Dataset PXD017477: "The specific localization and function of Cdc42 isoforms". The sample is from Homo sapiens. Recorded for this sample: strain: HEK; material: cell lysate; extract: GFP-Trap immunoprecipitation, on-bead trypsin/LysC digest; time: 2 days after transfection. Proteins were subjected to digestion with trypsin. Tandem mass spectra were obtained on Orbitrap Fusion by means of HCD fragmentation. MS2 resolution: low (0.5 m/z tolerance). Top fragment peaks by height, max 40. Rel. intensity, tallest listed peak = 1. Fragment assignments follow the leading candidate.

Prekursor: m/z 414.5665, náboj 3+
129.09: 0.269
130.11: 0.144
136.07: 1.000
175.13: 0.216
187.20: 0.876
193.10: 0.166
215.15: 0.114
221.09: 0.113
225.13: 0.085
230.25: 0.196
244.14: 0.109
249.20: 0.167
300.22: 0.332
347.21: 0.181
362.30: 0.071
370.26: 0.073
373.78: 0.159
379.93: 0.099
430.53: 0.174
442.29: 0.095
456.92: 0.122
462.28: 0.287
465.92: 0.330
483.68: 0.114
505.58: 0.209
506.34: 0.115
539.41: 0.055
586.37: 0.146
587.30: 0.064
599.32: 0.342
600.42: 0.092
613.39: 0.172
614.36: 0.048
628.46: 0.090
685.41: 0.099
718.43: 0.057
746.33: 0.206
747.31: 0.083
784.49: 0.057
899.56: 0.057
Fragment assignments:
| m/z | ion |
|---|---|
| 175.13 | y1+ |
| 187.20 | y3++ |
| 244.14 | b4++ or y4++ |
| 300.22 | y5++ |
| 599.32 | y5+ |
| 600.42 | y5+ isotope |
Interpretation: EEVERLLPTR (confidence 0.70)